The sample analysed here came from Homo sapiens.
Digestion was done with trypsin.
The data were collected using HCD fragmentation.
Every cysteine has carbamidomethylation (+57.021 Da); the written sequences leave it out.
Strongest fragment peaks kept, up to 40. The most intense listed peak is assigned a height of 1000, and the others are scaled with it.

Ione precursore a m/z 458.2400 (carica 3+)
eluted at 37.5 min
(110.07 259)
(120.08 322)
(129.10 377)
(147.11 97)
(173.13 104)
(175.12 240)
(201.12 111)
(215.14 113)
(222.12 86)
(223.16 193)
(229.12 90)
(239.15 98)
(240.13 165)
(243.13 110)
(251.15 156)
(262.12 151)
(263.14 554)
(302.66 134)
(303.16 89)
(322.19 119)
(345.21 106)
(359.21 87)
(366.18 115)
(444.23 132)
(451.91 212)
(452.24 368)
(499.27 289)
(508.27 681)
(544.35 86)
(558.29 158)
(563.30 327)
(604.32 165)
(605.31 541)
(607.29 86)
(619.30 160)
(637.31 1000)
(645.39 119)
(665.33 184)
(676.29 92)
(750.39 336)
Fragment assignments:
* 175.12 = y1
* 322.19 = y2
* 508.27 = y3
* 637.31 = y4
* 750.39 = y5
* 444.23 = y6²⁺
* 558.29 = y8²⁺
* 619.30 = y4-H2O
* 239.15 = b2-H2O
* 240.13 = b2-NH3
* 604.32 = b5-H2O
* 605.31 = b5-NH3
* 302.66 = b5-H2O²⁺
* 303.16 = b5-NH3²⁺
* 359.21 = b6-H2O²⁺
* 451.91 = precursor-H2O³⁺
* 452.24 = precursor-NH3³⁺
* 201.12 = internal VE-CO
* 215.14 = internal IE-CO
* 223.16 = internal HI-CO
* 229.12 = internal VE
* 243.13 = internal IE
* 251.15 = internal HI
* 366.18 = internal VEH
* 110.07 = imm H
* 120.08 = imm F
Candidate: QKVEHIEWFR picked at isotope +1 (50%) or Q(+0.98)KVEHIEWFR (40%)
Either deamidation, or the instrument picked a heavier isotope.
Protein: Small ribosomal subunit protein mS31 (MRPS31, Q92665) | Location: 368-377 | Measured neutral mass: 1371.698 Da (M+1 peak)